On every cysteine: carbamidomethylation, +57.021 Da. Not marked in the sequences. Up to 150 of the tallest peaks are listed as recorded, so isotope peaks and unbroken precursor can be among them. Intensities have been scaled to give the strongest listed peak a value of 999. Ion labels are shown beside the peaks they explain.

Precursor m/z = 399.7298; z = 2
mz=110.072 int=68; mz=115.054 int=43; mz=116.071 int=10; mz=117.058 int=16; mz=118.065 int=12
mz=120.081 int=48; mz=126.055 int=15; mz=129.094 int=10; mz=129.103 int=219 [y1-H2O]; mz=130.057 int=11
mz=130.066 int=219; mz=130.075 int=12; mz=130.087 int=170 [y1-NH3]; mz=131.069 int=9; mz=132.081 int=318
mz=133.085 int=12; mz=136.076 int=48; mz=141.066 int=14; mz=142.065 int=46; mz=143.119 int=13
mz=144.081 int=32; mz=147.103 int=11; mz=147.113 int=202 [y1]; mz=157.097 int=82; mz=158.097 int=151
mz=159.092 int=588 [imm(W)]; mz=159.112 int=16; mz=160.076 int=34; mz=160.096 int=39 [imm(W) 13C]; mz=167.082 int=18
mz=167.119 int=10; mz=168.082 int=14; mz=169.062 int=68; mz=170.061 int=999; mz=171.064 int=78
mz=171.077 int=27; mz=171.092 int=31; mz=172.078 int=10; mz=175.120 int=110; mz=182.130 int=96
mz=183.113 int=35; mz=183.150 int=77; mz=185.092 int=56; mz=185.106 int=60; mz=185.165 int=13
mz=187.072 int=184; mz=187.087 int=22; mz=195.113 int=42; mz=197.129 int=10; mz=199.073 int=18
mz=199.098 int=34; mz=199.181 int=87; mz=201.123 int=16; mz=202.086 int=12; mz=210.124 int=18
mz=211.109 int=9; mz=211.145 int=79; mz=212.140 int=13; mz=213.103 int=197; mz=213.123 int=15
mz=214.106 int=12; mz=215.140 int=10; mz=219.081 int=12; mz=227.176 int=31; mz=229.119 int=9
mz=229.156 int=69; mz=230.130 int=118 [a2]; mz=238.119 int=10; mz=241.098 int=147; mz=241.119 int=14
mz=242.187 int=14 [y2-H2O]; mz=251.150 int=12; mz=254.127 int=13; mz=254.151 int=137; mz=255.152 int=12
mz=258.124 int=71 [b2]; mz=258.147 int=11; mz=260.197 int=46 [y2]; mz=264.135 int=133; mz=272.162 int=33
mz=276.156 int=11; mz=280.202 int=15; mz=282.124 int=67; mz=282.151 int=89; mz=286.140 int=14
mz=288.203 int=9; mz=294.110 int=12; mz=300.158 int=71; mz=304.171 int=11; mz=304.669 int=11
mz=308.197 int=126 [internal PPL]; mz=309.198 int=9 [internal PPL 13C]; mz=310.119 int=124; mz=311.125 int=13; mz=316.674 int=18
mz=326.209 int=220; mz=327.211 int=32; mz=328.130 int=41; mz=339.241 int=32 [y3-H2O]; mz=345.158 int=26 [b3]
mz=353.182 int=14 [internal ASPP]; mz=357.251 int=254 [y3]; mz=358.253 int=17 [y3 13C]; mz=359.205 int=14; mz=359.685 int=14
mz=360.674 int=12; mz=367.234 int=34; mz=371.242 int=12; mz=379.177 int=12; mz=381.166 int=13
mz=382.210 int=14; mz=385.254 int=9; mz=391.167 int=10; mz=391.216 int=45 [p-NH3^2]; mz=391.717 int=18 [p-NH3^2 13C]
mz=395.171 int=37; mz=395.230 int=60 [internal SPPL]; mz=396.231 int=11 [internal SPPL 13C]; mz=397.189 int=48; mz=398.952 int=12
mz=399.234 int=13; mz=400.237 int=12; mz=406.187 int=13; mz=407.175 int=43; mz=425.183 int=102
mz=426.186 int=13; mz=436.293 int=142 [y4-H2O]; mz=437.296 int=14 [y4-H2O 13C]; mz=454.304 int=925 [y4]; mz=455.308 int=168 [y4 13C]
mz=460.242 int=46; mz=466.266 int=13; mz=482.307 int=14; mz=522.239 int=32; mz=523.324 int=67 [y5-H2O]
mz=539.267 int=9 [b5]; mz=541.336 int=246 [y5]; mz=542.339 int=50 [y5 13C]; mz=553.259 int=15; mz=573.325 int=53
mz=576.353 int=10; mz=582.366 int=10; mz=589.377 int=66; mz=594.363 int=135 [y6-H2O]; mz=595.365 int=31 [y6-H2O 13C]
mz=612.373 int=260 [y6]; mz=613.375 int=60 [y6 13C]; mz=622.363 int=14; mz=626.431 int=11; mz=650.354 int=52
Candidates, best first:
- WASPPLK [confident, 99%]
Molecular formula: C39H59N9O9
Theoretical neutral mass: 797.4436 Da
Error: +1.8 ppm
Intensity explained: 41%
Bond coverage: 6 of 6
Protein's organism: Homo sapiens
Neutral mass: 797.445 Da

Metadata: Sampled organism(s): Homo sapiens. Proteolysis was carried out with trypsin. Fragmentation method: HCD.